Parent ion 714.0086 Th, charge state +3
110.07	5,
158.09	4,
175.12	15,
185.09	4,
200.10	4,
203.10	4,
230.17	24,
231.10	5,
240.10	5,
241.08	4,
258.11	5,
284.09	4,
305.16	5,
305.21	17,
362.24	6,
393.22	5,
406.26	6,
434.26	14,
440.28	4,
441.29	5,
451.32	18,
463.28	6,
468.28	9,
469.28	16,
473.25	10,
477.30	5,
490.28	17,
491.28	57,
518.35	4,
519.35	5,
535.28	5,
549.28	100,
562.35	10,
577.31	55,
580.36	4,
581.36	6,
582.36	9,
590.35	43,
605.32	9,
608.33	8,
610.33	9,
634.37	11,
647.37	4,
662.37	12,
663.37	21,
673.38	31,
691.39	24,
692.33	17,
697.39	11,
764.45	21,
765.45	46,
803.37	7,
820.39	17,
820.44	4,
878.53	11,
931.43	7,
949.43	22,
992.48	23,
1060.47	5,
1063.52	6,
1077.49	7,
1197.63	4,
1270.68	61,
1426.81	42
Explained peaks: y1 = 175.12, y3 = 393.22, y4 = 490.28, y5 = 577.31, y6 = 692.33, y7 = 820.39, y8 = 949.43, y9 = 1077.49, b1 = 362.24, b2 = 491.28, b3 = 590.35, b4 = 691.39, b5 = 820.44, b7 = 992.48, b8 = 1063.52, y1-NH3 = 158.09, y2-NH3 = 305.16, y4-NH3 = 473.25, y7-NH3 = 803.37, y8-H2O = 931.43, y9-NH3 = 1060.47, b4-H2O = 673.38, a2 = 463.28, a3 = 562.35, int. SP = 185.09, int. AQ = 200.10, int. TE-CO = 203.10, int. TE = 231.10, int. QE-H2O = 240.10, int. QE = 258.11, intact tag = 305.21
Proposed sequence: (+304.21)-GEVTEGDAQEQDSPAFR [99%]
PTMs: a TMTpro tag on the N-terminus; Formula: C83[13C]7H139N23[15N]2O35; Theoretical neutral mass: 2139.0041 Da; Explained intensity: 46%; Cleavages seen: 14 of 16; Protein: Translation initiation factor eIF2 assembly protein (Cdc123, Q8CII2); Residues: 272-288; Protein's organism: Mus musculus; Observed mass: 2139.004 Da; Stretches of unproven order: G6-D7, A15-F16

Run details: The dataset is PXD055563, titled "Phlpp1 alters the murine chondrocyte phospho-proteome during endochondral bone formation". Sample origin: Mus musculus. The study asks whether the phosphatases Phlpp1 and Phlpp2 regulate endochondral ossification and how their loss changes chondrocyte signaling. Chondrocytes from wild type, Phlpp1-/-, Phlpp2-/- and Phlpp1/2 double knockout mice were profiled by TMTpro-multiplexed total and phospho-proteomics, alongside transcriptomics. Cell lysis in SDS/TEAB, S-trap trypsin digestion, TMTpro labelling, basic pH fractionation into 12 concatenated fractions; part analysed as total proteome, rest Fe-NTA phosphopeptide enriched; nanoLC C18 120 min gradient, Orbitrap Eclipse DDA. Recorded for this sample: material: chondrocytes; extract: total protein (unenriched); fraction: 03. Peptides were generated by digestion with trypsin.